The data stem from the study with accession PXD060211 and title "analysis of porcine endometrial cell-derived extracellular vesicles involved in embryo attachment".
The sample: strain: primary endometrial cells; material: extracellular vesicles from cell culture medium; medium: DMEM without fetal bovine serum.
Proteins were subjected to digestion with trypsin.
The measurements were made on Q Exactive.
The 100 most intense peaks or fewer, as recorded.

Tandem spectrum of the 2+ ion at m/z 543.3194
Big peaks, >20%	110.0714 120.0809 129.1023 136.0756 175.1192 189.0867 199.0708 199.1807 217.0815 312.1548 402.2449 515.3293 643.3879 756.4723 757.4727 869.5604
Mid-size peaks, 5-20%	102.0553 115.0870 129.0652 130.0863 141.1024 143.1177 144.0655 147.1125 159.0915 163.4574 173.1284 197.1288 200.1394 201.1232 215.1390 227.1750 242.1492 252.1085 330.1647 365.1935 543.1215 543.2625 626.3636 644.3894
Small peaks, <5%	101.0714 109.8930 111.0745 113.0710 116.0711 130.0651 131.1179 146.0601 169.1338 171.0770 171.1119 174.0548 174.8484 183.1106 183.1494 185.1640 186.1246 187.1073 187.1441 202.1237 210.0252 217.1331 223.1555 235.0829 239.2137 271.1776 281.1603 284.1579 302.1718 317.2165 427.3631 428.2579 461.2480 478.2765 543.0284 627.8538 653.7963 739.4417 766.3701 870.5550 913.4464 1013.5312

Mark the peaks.
756.4723 → y6
643.3879 → y5
515.3293 → y4
312.1548 → b3-H2O
175.1192 → y1
217.0815 → b2
757.4727 → y6 isotope
189.0867 → a2
869.5604 → y7
199.1807 → internal IL-CO
402.2449 → y3
199.0708 → b2-H2O
644.3894 → y5 isotope
330.1647 → b3
626.3636 → y5-NH3
242.1492 → internal LQ
215.1390 → internal TI
227.1750 → internal IL
197.1288 → internal TI-H2O
187.1441 → internal TI-CO
271.1776 → y2-NH3
739.4417 → y6-NH3
302.1718 → a3
101.0714 → imm. Q

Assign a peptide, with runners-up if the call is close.
DTILQLNLR, 0.99

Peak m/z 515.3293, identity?
Peak m/z 515.3293 -> y4: the last 4 residues (LNLR), charge 1+.

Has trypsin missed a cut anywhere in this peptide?
No.